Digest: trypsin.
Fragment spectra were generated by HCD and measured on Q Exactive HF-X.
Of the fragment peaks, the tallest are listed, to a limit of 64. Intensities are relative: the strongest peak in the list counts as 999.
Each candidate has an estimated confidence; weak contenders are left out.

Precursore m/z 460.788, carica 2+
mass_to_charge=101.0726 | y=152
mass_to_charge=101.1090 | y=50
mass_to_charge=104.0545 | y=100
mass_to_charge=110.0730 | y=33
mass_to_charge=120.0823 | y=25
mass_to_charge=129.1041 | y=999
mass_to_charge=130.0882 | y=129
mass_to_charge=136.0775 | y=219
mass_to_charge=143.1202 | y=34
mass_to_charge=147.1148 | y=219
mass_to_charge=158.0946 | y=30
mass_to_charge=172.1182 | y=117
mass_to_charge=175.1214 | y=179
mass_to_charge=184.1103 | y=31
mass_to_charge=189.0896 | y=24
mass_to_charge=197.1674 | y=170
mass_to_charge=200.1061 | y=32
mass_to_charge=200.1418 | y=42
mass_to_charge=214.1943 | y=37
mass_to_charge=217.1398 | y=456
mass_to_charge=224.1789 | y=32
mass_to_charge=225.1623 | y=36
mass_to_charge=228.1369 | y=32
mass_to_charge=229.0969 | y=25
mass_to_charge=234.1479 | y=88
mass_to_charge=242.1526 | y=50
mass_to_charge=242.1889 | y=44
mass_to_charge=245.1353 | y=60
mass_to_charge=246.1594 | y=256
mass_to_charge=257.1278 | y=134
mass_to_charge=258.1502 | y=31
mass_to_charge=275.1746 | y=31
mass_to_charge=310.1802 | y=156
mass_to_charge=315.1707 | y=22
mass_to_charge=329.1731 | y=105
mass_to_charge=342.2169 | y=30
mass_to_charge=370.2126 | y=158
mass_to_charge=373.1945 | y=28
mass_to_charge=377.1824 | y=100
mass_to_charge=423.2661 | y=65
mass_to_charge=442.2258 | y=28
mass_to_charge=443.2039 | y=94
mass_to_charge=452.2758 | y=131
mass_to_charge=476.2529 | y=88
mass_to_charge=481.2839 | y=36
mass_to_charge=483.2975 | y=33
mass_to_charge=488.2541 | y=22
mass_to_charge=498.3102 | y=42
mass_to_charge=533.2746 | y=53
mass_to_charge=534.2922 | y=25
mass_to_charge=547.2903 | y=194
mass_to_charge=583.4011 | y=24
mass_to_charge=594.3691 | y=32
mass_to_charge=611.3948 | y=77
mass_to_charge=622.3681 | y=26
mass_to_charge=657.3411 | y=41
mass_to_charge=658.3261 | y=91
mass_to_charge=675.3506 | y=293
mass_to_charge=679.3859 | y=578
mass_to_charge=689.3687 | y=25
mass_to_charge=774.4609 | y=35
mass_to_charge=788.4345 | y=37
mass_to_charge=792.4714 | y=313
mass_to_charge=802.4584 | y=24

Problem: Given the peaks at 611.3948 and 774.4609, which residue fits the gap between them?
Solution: The gap equals 163.0661 and corresponds to tyrosine (Y), which has a residue mass of 163.0633.

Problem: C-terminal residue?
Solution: Lysine, i.e. K.

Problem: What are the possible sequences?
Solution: KIGAQLYK (near certain)

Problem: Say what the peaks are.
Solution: 129.10 (y1-18), 679.39 (y6), 792.47 (y7), 136.08 (imm Y), 147.11 (y1), 370.21 (int(IGAQ)), 310.18 (y2), 101.07 (imm Q), 257.13 (int(GAQ)), 452.28 (precursor-17^2), 130.09 (y1-17), 611.39 (b6), 423.27 (y3), 101.11 (a1), 242.15 (int(IGA)), 242.19 (b2), 498.31 (b5), 214.19 (a2), 481.28 (b5-17), 225.16 (b2-17), 774.46 (b7), 594.37 (b6-17), 224.18 (b2-18), 622.37 (y5), 583.40 (a6)
Probably co-isolated: MIQAVSDR/2 at m/z 460.24, with 175.12 (y1), 245.14 (b2), 373.19 (b3), 377.18 (y3), 476.25 (y4), 547.29 (y5), 675.35 (y6), 788.43 (y7)